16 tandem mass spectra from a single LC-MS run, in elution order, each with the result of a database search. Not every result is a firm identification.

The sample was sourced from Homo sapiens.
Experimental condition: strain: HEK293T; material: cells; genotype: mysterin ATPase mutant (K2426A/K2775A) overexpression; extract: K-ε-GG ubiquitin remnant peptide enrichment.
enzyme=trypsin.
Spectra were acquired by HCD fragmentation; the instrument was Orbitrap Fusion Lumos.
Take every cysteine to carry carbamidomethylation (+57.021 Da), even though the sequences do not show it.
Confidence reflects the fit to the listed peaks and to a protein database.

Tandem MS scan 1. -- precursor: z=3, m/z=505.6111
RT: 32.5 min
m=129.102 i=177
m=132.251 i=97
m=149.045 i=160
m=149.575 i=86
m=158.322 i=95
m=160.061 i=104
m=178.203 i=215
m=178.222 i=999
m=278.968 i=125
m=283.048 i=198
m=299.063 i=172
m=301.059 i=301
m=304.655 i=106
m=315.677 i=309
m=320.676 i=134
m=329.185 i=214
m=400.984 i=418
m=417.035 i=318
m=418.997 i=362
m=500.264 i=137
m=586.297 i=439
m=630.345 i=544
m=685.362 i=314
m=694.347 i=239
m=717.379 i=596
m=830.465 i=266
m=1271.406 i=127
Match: TK[+114.0429]QNVLSPEKEK [90%]
Peaks accounted for: 129.102 is y1-H2O+, 315.677 is y5++, 586.297 is b4+, 630.345 is y5+, 685.362 is b5+, 717.379 is y6+, 830.465 is y7+

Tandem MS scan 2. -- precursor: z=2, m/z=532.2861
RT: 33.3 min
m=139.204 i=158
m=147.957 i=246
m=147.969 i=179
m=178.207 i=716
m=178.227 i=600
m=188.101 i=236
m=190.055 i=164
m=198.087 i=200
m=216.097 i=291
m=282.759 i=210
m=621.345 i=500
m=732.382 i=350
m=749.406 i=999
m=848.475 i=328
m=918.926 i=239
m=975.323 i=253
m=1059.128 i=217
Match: NTVQGFK[+114.0429]R [90%]
Peaks accounted for: 188.101 is a2+, 198.087 is b2-H2O+, 216.097 is b2+, 621.345 is y4+, 732.382 is y5-NH3+, 749.406 is y5+, 848.475 is y6+

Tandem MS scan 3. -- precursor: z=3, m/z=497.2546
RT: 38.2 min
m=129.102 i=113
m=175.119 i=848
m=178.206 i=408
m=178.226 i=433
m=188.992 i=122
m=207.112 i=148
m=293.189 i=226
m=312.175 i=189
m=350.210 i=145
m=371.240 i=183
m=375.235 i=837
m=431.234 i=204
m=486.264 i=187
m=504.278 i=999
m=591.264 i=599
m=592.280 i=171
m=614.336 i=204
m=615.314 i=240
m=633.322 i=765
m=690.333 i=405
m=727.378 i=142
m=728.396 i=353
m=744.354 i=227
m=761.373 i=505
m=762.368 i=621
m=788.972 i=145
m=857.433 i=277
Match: KK[+114.0429]ELDEEESIR [80%]; or K[+114.0429]KELDEEESIR [20%]
Too few site-determining ions to place the modification firmly.
Peaks accounted for for the leading candidate: 175.119 is y1+, 371.240 is b2+, 375.235 is y3+, 486.264 is y4-H2O+, 504.278 is y4+, 615.314 is y5-H2O+, 633.322 is y5+, 728.396 is b5+, 744.354 is y6-H2O+, 762.368 is y6+, 857.433 is b6+

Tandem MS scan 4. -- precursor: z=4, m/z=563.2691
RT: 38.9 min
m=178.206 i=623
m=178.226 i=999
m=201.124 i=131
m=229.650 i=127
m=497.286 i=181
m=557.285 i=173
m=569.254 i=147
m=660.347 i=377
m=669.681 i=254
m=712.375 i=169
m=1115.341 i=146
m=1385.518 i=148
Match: NPHAAK[+114.0429]DSSDPNELYVNHK [60%]; or other [40%]
Peaks accounted for: 497.286 is y4+, 557.285 is y9++, 569.254 is b10++, 660.347 is y5+

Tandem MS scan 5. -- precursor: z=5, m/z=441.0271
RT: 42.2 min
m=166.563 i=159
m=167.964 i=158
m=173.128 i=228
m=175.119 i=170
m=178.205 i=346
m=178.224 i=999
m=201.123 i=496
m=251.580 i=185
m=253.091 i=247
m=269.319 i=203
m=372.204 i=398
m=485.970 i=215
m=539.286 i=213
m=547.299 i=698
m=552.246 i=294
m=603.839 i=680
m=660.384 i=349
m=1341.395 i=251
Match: DLHDANTDLIGRHPK[+114.0429]QEK [75%]; or DLHDANTDLIGRHPKQEK[+114.0429] [15%]
Too few site-determining ions to place the modification firmly.
Peaks accounted for for the leading candidate: 201.123 is a2+, 372.204 is y5++, 547.299 is y8++, 552.246 is b5+, 603.839 is y9++, 660.384 is y10++

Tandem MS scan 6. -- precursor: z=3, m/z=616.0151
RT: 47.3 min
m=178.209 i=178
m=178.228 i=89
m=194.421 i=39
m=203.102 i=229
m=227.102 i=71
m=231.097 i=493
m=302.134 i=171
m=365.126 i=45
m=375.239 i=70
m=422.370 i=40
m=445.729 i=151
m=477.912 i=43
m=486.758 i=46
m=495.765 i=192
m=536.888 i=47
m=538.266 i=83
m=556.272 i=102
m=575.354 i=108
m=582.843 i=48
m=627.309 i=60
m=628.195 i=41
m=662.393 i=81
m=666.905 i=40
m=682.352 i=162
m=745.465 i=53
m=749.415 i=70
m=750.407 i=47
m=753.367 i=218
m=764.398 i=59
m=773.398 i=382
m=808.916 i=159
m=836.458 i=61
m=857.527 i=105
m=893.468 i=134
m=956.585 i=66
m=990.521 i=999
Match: RIEPADAHVLQK[+114.0429]NLK [50%]; or RIEPADAHVLQKNLK[+114.0429] [5%]; or other [45%]
Too few site-determining ions to place the modification firmly.
Peaks accounted for for the leading candidate: 445.729 is b8++, 486.758 is b9-NH3++, 582.843 is y9++, 682.352 is b6+, 836.458 is y14-H2O++, 857.527 is y6+, 956.585 is y7+

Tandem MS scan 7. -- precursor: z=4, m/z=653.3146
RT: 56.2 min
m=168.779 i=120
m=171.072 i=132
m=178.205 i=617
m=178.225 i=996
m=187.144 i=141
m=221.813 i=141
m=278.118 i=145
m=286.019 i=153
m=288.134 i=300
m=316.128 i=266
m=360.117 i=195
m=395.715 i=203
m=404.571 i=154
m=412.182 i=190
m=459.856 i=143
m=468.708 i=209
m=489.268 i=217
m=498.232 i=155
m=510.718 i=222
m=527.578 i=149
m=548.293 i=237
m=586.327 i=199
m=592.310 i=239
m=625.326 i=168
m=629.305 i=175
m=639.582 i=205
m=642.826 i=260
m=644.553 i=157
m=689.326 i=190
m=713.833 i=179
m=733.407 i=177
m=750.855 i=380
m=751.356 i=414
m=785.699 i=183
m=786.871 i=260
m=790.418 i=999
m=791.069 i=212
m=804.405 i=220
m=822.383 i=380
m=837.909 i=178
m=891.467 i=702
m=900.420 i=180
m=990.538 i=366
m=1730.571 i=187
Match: VK[+114.0429]AM[+15.9949]EVDERPTEQYSDIGGLDK [60%]; or other [40%]
Peaks accounted for: 489.268 is y5+, 625.326 is b5-CH4SO+, 689.326 is b5+, 804.405 is y8+, 822.383 is b13++

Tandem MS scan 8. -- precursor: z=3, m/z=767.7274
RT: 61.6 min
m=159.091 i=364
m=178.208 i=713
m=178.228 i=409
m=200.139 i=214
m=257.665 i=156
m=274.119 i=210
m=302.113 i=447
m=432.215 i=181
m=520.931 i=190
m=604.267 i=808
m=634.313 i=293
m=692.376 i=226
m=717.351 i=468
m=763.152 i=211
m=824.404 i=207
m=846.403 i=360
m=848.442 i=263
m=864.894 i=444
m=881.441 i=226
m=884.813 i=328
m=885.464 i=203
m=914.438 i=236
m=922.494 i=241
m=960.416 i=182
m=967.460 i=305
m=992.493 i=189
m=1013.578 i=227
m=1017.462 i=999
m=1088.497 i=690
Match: AKESLK[+114.0429]ELSLAGNELGDEGAR [85%]; or AK[+114.0429]ESLKELSLAGNELGDEGAR [5%]
Too few site-determining ions to place the modification firmly.
Peaks accounted for for the leading candidate: 200.139 is b2+, 432.215 is y4+, 604.267 is y6+, 717.351 is y7+, 846.403 is y8+, 1013.578 is b8+, 1017.462 is y10+, 1088.497 is y11+

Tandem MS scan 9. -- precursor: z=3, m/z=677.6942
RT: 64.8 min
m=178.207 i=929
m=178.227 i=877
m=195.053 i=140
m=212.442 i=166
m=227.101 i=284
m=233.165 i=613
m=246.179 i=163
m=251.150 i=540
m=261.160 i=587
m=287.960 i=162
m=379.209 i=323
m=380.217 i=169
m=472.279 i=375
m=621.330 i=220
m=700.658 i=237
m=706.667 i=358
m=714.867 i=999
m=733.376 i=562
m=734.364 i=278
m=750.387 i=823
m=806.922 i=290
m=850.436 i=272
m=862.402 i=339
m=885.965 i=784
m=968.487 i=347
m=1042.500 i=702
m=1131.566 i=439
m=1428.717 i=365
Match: IFASIAPSIYGHEDIK[+114.0429]R [90%]
Peaks accounted for: 233.165 is a2+, 261.160 is b2+, 714.867 is y11++, 750.387 is y12++, 806.922 is y13++, 850.436 is y14++, 885.965 is y15++, 968.487 is y7+, 1131.566 is y8+, 1428.717 is y11+

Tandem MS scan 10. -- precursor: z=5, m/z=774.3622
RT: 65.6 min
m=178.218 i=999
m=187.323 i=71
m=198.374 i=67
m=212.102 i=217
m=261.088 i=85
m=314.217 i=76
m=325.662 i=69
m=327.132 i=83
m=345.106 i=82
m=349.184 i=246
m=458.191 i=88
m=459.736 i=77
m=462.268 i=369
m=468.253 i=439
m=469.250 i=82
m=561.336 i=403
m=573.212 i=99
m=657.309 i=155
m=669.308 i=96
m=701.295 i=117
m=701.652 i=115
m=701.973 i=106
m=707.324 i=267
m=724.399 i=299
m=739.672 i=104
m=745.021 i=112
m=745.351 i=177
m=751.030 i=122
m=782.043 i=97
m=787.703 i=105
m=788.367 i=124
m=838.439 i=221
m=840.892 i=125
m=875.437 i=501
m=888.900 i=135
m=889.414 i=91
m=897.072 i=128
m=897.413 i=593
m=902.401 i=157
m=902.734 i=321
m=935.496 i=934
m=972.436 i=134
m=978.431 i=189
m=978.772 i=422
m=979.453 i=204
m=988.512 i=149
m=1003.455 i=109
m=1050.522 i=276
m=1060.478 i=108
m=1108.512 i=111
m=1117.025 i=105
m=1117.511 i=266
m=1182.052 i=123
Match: HGGYK[+114.0429]PSDEHKTDLNPDNLQGGDDLDPNYVLSSR [80%]; or HGGYKPSDEHK[+114.0429]TDLNPDNLQGGDDLDPNYVLSSR [5%]
Too few site-determining ions to place the modification firmly.
Peaks accounted for for the leading candidate: 212.102 is int NP, 327.132 is int NPD, 345.106 is int GGDD, 349.184 is y3+, 459.736 is y8-NH3++, 462.268 is y4+, 468.253 is y8++, 561.336 is y5+, 657.309 is b5+, 669.308 is b17+++, 707.324 is b18+++, 724.399 is y6+, 745.021 is b19+++, 745.351 is y14-H2O++, 787.703 is b20+++, 838.439 is y7+, 888.900 is b15-NH3++, 897.413 is b15++, 902.401 is b24+++, 902.734 is b24+++ M+1, 935.496 is y8+, 978.431 is b26+++, 978.772 is b26+++ M+1, 1003.455 is b17++, 1050.522 is y9+, 1060.478 is b18++, 1108.512 is b19-NH3++, 1117.025 is b19++

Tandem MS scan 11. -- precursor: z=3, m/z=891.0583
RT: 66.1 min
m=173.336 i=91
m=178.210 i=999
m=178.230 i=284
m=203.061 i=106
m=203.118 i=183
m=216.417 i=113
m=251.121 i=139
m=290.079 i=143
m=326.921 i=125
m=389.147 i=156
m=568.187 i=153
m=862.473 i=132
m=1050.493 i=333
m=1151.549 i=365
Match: FMCEVQVEGYNYTGMGNSTNK[+114.0429]K [55%]; or other [45%]
Peaks accounted for: 251.121 is a2+, 389.147 is int CEV, 568.187 is b4+, 1050.493 is y9+, 1151.549 is y10+

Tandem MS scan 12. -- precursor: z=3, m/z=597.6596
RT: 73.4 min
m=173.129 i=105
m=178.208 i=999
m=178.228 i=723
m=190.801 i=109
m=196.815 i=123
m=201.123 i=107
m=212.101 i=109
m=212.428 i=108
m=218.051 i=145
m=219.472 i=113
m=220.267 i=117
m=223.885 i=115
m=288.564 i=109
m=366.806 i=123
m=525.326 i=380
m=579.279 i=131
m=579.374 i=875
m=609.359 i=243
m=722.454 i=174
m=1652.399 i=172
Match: NPSIK[+114.0429]SAEQLTTFLK [60%]; or other [40%]
Peaks accounted for: 212.101 is b2+, 609.359 is y5+, 722.454 is y6+

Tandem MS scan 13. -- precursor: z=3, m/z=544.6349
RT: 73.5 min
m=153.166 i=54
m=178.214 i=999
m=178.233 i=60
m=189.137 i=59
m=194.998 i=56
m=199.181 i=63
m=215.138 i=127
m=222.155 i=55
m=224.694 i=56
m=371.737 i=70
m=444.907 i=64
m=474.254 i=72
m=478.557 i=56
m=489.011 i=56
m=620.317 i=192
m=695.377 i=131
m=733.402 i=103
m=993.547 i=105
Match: ELPGK[+114.0429]FLLGYQPR [90%]
Peaks accounted for: 215.138 is a2+, 620.317 is y5+, 695.377 is y11++, 733.402 is y6+, 993.547 is y8+

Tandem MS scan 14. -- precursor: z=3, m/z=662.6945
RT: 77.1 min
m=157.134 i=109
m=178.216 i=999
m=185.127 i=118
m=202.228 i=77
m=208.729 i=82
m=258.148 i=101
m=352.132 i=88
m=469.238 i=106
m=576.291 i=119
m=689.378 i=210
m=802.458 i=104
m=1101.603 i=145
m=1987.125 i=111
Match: LAVEETK[+114.0429]GELLLQLCR [90%]
Peaks accounted for: 157.134 is a2+, 185.127 is b2+, 576.291 is y4+, 689.378 is y5+, 802.458 is y6+, 1101.603 is y9+

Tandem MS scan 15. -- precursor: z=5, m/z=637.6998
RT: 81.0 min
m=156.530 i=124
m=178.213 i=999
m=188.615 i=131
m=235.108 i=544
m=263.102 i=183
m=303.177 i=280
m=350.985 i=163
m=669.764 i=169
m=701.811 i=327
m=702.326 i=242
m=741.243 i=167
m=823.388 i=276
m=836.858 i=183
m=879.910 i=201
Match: DFVNK[+114.0429]YTDLDSELKIMCTVDHQDQR [30%]; or DFVNKYTDLDSELK[+114.0429]IMCTVDHQDQR [30%]; or other [40%]
Too few site-determining ions to place the modification firmly.
Peaks accounted for for the leading candidate: 235.108 is a2+, 263.102 is b2+, 303.177 is y2+, 701.811 is y11++

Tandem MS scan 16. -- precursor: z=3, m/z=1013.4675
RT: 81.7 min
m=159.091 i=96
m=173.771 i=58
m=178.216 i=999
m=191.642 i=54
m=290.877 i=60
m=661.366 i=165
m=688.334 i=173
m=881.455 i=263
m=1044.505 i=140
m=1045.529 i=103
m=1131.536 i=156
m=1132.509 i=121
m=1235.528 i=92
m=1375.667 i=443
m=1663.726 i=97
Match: IGWSLDSCSTQLGEEPFSYGYGGTGK[+114.0429]K [60%]; or other [40%]
Peaks accounted for: 159.091 is immonium W, 661.366 is y6+, 688.334 is y12++, 881.455 is y8+, 1044.505 is y9+, 1131.536 is y10+, 1235.528 is b11+, 1375.667 is y12+, 1663.726 is b15+